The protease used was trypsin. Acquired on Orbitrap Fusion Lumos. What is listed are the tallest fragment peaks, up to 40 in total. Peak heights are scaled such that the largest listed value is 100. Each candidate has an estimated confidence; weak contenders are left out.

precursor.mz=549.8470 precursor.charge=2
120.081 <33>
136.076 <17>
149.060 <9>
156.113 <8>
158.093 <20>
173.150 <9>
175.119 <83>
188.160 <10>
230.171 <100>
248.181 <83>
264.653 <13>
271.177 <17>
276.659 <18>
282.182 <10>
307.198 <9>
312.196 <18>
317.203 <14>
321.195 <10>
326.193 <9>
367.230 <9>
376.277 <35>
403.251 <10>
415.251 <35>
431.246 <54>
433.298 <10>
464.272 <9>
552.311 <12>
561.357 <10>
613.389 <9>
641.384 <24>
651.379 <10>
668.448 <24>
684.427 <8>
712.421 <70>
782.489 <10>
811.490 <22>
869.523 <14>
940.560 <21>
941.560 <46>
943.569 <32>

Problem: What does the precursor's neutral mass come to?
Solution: Neutral mass = 2 × (m/z − 1.00728) = 1097.679 Da.

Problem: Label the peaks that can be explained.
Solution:
158.093,y1-NH3
175.119,y1
230.171,intact tag
271.177,y2-NH3
282.182,internal PLA
317.203,b1
403.251,a2
431.246,b2
613.389,a4
641.384,b4
668.448,y6
684.427,a5
712.421,b5
782.489,y7
811.490,b6

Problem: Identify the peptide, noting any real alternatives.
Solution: (tmt)-SNPLAVLR 0.99